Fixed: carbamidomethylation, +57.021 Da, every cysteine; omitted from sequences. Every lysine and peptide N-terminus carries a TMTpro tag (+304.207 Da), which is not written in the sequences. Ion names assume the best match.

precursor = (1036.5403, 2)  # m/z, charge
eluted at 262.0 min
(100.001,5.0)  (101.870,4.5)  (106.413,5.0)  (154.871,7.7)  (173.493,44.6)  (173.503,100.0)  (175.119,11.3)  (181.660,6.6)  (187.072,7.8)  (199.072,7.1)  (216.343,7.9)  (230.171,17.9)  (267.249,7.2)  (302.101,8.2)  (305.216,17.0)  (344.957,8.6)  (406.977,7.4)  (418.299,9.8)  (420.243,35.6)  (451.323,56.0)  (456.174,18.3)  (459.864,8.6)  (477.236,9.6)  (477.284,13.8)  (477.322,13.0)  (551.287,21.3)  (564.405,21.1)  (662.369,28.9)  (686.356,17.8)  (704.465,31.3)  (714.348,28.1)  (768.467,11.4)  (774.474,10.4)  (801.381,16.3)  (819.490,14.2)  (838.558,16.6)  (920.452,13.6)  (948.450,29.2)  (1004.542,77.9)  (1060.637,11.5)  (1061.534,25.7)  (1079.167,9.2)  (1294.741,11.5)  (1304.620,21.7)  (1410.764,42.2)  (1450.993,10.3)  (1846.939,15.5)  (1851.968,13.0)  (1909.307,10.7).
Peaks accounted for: 305.216 whole tag, 420.243 b1, 451.323 y1, 551.287 b2, 564.405 y2, 686.356 a3, 704.465 y4-64, 714.348 b3, 768.467 y4, 801.381 b4, 819.490 y5-64, 920.452 a5, 948.450 b5, 1004.542 precursor-64^2, 1060.637 y7-64, 1061.534 b6, 1294.741 y9-64, 1304.620 b8
Top candidate: DMYSFLQDM[Oxidation]GLK (almost certain, 99%)
Mass error: +2.2 ppm; Bonds covered: 9 of 11; Source protein: Alpha-2-macroglobulin (A2M, Q7SIH1); Species: Bos taurus; Precursor neutral mass: 2071.066 Da; Stretches of unproven order: Q7-D8, M9-G10

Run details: Source organism: Mus musculus. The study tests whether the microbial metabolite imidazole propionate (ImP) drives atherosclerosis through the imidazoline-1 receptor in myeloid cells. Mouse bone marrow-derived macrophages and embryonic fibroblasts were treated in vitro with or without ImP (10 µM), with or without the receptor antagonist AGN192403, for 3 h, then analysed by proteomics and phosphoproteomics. Protease for the digest: trypsin. How were the spectra acquired? On Orbitrap Fusion, using HCD.